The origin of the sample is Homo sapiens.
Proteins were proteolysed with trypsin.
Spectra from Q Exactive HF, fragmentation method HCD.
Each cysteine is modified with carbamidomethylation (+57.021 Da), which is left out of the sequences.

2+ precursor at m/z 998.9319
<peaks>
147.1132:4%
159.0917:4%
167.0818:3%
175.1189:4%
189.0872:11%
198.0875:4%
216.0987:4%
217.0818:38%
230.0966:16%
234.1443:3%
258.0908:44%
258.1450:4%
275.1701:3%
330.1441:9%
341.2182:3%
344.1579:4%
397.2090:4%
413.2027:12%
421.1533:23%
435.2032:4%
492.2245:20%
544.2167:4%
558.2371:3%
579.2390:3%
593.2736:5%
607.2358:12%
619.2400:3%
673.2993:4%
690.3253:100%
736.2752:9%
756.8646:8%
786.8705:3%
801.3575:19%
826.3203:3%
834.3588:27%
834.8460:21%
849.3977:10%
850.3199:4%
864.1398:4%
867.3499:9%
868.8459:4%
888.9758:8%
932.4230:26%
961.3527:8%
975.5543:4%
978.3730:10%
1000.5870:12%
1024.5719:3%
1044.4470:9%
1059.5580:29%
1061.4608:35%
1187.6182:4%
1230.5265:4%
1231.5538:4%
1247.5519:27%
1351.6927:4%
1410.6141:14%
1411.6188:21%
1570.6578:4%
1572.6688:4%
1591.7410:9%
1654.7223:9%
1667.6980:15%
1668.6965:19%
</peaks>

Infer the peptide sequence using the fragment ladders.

Taking the precursor at m/z 998.9319 with its charge of 2+, we get a neutral mass of 1995.849 Da.

y ions in order from the C-terminus, measured from water plus a proton (19.018):
y1 147.1132: +128.0954 = K
y2 275.1701: +128.0569 = Q
y3 435.2032: +160.0331 = C(+57.02)
y4 492.2245: +57.0213 = G
y5 593.2736: +101.0491 = T
y6 690.3253: +97.0517 = P
y8 932.4230: +242.0977 = a gap that fits N + Q (order open)
y9 1061.4608: +129.0378 = E
y10 1247.5519: +186.0911 = W
y11 1410.6141: +163.0622 = Y
y12 1570.6578: +160.0437 = C(+57.02)
y13 1667.6980: +97.0402 = P
Mass difference, last y ion to MH+: 329.16 = an unread stretch

The steps fix [329.16]PCYWE[242.0977]PTGCQK, where a mass stands for residues that they leave open.

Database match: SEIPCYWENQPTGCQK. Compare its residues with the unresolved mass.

329.16 Da is SEI, whose residues add up to 329.159.
242.0977 Da is NQ, whose residues add up to 242.102.
Whole peptide: calculated 1995.845 Da, measured 1995.849.

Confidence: confident
Identified fragments: 147.1132 (y1) | 159.0917 (imm(W)) | 189.0872 (a2) | 217.0818 (b2) | 230.0966 (int PC-CO) | 258.0908 (int PC) | 258.1450 (y2-NH3) | 275.1701 (y2) | 421.1533 (int PCY) | 435.2032 (y3) | 492.2245 (y4) | 544.2167 (int PTGCQ) | 593.2736 (y5) | 607.2358 (int PCYW) | 673.2993 (y6-NH3) | 690.3253 (y6) | 736.2752 (int PCYWE) | 801.3575 (y7-NH3) | 834.3588 (y13^2) | 850.3199 (int PCYWEN) | 932.4230 (y8) | 1044.4470 (y9-NH3) | 1061.4608 (y9) | 1230.5265 (y10-NH3) | 1247.5519 (y10) | 1410.6141 (y11) | 1411.6188 (y11 isotope) | 1570.6578 (y12) | 1667.6980 (y13) | 1668.6965 (y13 isotope)